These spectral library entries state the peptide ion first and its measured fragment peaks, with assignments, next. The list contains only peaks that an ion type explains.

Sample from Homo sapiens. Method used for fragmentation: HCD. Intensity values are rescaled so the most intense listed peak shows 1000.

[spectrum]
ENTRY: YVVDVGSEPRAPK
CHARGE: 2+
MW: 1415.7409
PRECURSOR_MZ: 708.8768
m/e|rel_int|label
129.103|35|y1-18
136.076|440|imm. Y
187.108|38|int. VD-28
215.102|84|int. VD
226.156|13|y2-18
235.144|940|a2
244.165|67|y2
254.160|29|int. PR
263.139|750|b2
314.171|99|int. VVD
315.202|28|y3
325.196|14|int. PRA
362.208|74|b3
413.241|27|int. VVDV
421.231|48|y8^2
449.238|41|a4
470.762|119|y9^2
477.234|325|b4
528.276|59|y10^2
548.307|40|a5
551.331|30|y5-17
568.356|531|y5
568.806|12|y11-18^2
576.305|39|b5
577.811|251|y11^2
627.344|42|y12^2
679.385|13|y6-18
680.373|10|y6-17
697.398|71|y6
699.872|36|precursor-18^2
784.429|167|y7
824.429|40|y8-17
841.451|1000|y8
923.488|13|y9-17
940.519|389|y9
1037.545|28|y10-18
1038.526|40|y10-17
1055.548|501|y10
1136.611|39|y11-18
1145.599|13|a11
1154.616|462|y11
1173.585|16|b11
How sure: confident

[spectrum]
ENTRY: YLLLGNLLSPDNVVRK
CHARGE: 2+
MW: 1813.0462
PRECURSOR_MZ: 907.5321
m/e|rel_int|label
199.181|100|int. LL-28
201.123|305|int. LS
227.175|119|int. LL
249.159|443|a2
277.154|822|b2
285.155|123|int. LGN
314.207|102|int. LLS
390.239|662|b3
398.241|83|int. LLGN
615.393|309|y5
656.373|141|y12^2
657.363|179|b6-17
674.391|138|b6
712.913|215|y13^2
769.460|282|y14^2
770.444|177|b7-17
787.474|167|b7
827.473|737|y7
883.533|79|b8-17
914.504|879|y8
1027.590|863|y9
1140.670|302|y10
1254.715|314|y11
1294.711|134|y12-17
1295.687|76|b12-18
1311.736|1000|y12
1424.817|381|y13
1537.902|95|y14
How sure: confident

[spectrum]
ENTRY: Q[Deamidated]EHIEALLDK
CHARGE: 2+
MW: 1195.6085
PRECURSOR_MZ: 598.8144
m/e|rel_int|label
110.072|508|imm. H
129.103|479|y1-18
130.087|403|y1-17
147.114|453|y1
173.093|73|int. EA-28
183.078|31|int. EA-18
201.088|146|int. EA
201.124|26|int. LD-28
215.140|38|int. IE-28
223.157|206|int. HI-28
227.176|64|int. LL
229.120|28|int. LD
231.098|38|a2
241.082|56|b2-18
243.136|88|int. IE
244.131|103|y2-18
245.114|107|y2-17
249.100|108|int. EH-18
251.152|185|int. HI
262.141|653|y2
267.110|88|int. EH
314.173|213|int. IEA
342.203|37|int. LLD
362.183|133|int. EHI-18
375.225|311|y3
378.143|1000|b3-18
380.195|59|int. EHI
396.154|357|b3
427.258|111|int. IEAL
451.232|115|int. HIEA
469.772|345|y8^2
488.311|110|y4
491.229|218|b4-18
509.239|33|b4
559.347|235|y5
589.810|256|precursor-18^2
620.270|320|b5-18
638.279|32|b5
670.385|161|y6-18
681.324|26|a6
688.394|502|y6
691.308|570|b6-18
709.321|228|b6
801.477|404|y7
804.394|195|b7-18
822.411|142|b7
938.534|76|y8
How sure: confident

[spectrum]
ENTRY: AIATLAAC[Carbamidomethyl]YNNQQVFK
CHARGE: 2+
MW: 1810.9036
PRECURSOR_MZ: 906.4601
m/e|rel_int|label
101.072|72|imm. Q
120.081|333|imm. F
129.102|633|y1-18
130.086|192|y1-17
133.043|79|imm. C(cam)
136.076|198|imm. Y
147.113|618|y1
157.134|695|a2
185.129|1000|b2
256.166|546|b3
268.166|512|int. IAT-18
286.177|346|int. IAT
294.181|442|y2
329.218|71|a4
339.204|872|b4-18
357.214|801|b4
393.251|158|y3
452.290|310|b5-18
470.301|73|b5
521.313|152|y4
523.320|183|b6-18
649.367|64|y5
763.410|180|y6
877.460|364|y7
1040.508|297|y8
1183.518|85|y9-17
1200.546|499|y9
1271.590|701|y10
1325.589|94|y11-17
1342.626|634|y11
1455.698|106|y12
1556.736|88|y13
How sure: confident

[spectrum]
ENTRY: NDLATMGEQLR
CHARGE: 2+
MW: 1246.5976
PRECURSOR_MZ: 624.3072
m/e|rel_int|label
87.056|116|a1
88.040|76|imm. D
101.071|110|imm. Q
102.056|81|imm. E
104.053|74|imm. M
157.134|58|int. LA-28
158.093|33|y1-17
175.119|272|y1
185.128|57|int. LA
201.124|121|int. DL-28
202.082|198|a2
229.118|65|int. DL
230.077|773|b2
242.150|75|int. QL
315.167|55|a3
325.151|74|b3-18
326.134|109|b3-17
343.161|632|b3
414.197|76|b4
416.261|77|y3
444.224|84|y8-18^2
500.765|59|y9-18^2
545.307|73|y4
602.326|522|y5
733.366|495|y6
834.413|986|y7
887.438|133|y8-18
888.429|101|y8-17
905.451|1000|y8
1018.531|252|y9
How sure: confident